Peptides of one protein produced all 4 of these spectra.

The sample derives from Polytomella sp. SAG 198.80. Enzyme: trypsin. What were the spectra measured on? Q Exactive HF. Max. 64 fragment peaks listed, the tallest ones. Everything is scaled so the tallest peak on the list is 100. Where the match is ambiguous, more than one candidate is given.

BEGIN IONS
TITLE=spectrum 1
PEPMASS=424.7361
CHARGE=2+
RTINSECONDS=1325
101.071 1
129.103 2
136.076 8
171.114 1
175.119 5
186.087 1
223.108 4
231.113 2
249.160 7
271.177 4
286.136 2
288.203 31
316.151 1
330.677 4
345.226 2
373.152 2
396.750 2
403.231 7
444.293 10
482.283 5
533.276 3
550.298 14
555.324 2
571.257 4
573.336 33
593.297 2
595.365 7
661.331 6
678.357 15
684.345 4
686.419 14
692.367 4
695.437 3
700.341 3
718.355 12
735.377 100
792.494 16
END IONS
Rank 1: LGQFDLR (99%)
Peak annotations: 101.071 Imm-Q, 171.114 b2, 175.119 y1, 186.087 int. GQ, 271.177 a3, 288.203 y2, 330.677 y5-H2O 2+, 403.231 y3, 533.276 y4-NH3, 550.298 y4, 661.331 y5-NH3, 678.357 y5, 718.355 y6-NH3, 735.377 y6

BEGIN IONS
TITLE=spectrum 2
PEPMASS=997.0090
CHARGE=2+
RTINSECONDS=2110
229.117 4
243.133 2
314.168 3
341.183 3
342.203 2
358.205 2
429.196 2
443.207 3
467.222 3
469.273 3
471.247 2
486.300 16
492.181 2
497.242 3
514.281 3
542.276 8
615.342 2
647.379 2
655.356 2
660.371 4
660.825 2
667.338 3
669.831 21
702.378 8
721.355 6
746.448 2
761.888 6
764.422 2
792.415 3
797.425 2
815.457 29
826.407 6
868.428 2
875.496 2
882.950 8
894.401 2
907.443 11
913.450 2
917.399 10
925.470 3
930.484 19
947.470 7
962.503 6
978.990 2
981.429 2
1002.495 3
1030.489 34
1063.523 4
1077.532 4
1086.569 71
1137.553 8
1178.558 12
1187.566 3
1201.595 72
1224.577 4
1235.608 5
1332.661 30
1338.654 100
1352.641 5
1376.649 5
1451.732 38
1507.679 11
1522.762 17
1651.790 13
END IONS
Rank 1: VEIEALHDGVDLSEPLTR (99%)
Peak annotations: 229.117 b2, 243.133 int. EI, 314.168 int. IEA, 342.203 b3, 443.207 int. EIEA, 469.273 y4-NH3, 471.247 b4, 486.300 y4, 514.281 a5, 542.276 b5, 615.342 y5, 655.356 b6, 660.825 y12-H2O 2+, 669.831 y12 2+, 702.378 y6, 761.888 y14 2+, 764.422 a7, 792.415 b7, 815.457 y7, 826.407 y15 2+, 882.950 y16 2+, 907.443 b8, 913.450 y8-NH3, 930.484 y8, 947.470 y17 2+, 1063.523 b10, 1086.569 y10, 1178.558 b11, 1201.595 y11, 1338.654 y12, 1451.732 y13, 1522.762 y14, 1651.790 y15

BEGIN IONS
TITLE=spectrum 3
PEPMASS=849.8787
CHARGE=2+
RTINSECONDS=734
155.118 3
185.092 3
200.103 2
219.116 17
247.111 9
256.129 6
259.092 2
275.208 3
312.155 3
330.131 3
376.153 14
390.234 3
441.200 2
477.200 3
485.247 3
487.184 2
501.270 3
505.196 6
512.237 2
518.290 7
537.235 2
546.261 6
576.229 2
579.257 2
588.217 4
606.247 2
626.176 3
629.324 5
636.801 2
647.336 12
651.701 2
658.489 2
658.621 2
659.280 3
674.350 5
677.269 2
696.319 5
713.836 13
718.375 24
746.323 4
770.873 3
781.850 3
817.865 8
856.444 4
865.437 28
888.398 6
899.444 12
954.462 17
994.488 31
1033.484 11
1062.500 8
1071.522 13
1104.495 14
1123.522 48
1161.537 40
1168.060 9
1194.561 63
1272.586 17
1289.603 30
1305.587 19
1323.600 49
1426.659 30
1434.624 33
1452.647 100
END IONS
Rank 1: M(+15.99)VEEAEEFAEQDKK (99%)
Peak annotations: 219.116 a2, 247.111 b2, 259.092 int. EE, 275.208 y2, 312.155 b3-CH4SO, 330.131 int. EEA, 376.153 b3, 390.234 y3, 441.200 b4-CH4SO, 477.200 a4, 487.184 b4-H2O, 501.270 y4-NH3, 505.196 b4, 512.237 b5-CH4SO, 518.290 y4, 576.229 b5, 629.324 y5-H2O, 647.336 y5, 718.375 y6, 865.437 y7, 994.488 y8, 1123.522 y9, 1194.561 y10, 1305.587 y11-H2O, 1323.600 y11, 1434.624 y12-H2O, 1452.647 y12

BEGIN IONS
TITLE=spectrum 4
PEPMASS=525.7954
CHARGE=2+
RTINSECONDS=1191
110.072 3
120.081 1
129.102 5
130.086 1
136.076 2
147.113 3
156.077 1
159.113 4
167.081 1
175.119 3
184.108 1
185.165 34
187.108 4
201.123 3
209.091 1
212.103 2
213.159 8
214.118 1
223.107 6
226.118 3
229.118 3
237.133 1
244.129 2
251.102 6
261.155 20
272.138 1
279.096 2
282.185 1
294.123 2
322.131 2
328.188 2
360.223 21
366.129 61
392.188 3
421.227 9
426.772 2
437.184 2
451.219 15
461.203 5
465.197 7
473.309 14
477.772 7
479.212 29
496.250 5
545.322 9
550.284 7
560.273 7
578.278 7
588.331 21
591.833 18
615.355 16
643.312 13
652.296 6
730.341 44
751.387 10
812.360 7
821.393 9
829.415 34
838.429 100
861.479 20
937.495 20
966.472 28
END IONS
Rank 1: LVSYDIVNK (99%)
Peak annotations: 129.102 y1-H2O, 130.086 y1-NH3, 136.076 Imm-Y, 147.113 y1, 159.113 int. VS-CO, 185.165 a2, 187.108 int. VS, 201.123 int. DI-CO, 213.159 b2, 214.118 int. VN, 223.107 int. SY-CO, 229.118 int. DI, 244.129 y2-NH3, 251.102 int. SY, 261.155 y2, 279.096 int. YD, 328.188 int. DIV, 360.223 y3, 366.129 int. SYD, 465.197 int. VSYD, 473.309 y4, 479.212 int. SYDI, 550.284 a5, 560.273 b5-H2O, 578.278 b5, 588.331 y5, 838.429 y7, 937.495 y8

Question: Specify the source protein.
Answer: Uncharacterized protein (PPAR00522_LOCUS9605, A0A7S0UZ16, Polytomella parva).

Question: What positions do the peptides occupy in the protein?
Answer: LVSYDIVNK (114-122), VEIEALHDGVDLSEPLTR (306-323), LGQFDLR (480-486), MVEEAEEFAEQDKK (542-555).

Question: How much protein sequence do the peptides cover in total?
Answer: The covered part amounts to 48 of 653 residues (7%).